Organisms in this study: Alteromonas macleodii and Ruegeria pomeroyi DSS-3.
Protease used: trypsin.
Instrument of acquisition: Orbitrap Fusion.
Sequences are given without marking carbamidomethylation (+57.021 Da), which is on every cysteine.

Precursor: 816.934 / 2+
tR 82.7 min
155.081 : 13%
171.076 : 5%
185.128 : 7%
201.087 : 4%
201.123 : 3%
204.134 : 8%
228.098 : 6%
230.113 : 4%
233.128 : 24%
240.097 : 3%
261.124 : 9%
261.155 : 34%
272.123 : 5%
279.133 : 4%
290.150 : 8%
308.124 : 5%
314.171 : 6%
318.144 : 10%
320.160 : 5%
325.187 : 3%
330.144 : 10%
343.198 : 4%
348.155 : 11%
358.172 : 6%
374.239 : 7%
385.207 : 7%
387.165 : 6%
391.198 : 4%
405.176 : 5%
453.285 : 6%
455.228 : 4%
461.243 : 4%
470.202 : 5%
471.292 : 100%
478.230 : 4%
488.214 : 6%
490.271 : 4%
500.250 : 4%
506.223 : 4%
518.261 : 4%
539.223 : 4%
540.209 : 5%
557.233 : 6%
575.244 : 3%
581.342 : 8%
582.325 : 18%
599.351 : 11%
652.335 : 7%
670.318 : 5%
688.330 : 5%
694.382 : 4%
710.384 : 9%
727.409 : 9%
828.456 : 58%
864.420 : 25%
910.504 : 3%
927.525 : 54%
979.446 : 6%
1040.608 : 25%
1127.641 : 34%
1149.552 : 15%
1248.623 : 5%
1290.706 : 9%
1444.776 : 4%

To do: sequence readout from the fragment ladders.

Neutral precursor mass: 1631.853 Da, from m/z 816.934 at charge 2+.

y ladder from the C-terminus, baseline water + proton = 19.018:
y2 204.134: +185.116 = a gap that fits G + K (order open)
y3 261.155: +57.021 = G
y4 374.239: +113.084 = L/I
y5 471.292: +97.053 = P
y6 599.351: +128.059 = Q
y7 727.409: +128.058 = Q
y8 828.456: +101.047 = T
y9 927.525: +99.069 = V
y10 1040.608: +113.083 = L/I
y11 1127.641: +87.033 = S
y12 1290.706: +163.065 = Y
y14 1444.776: +154.070 = a gap that fits G + P (order open)
From the last y ion up to MH+: 188.08 = a gap that fits S + T (order open)

So far the sequence reads {188.08}{154.070}YSLVTQQPLG{185.116}, with masses in place of the unread parts. Any L could be I.

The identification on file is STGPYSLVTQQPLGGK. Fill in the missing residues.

- ST: calculated 188.080, observed 188.08
- GP: calculated 154.074, observed 154.070
- GK: calculated 185.116, observed 185.116
The peptide's calculated mass is 1631.852 Da.

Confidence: very strong
Fragment annotation: 204.134 (y2), 261.155 (y3), 374.239 (y4), 471.292 (y5), 599.351 (y6), 727.409 (y7), 828.456 (y8), 927.525 (y9), 1040.608 (y10), 1127.641 (y11), 1290.706 (y12), 694.382 (y13^2), 1444.776 (y14), 506.223 (b5), 582.325 (y6-NH3), 710.384 (y7-NH3), 910.504 (y9-NH3), 171.076 (b2-H2O), 228.098 (b3-H2O), 488.214 (b5-H2O), 575.244 (b6-H2O), 688.330 (b7-H2O), 478.230 (a5), 155.081 (GP internal), 201.123 (SL internal), 230.113 (TQ internal), 233.128 (PY-CO internal), 261.124 (PY internal), 318.144 (GPY internal), 325.187 (PLGG internal), 330.144 (PYS-H2O internal), 348.155 (PYS internal), 358.172 (TQQ internal), 405.176 (GPYS internal)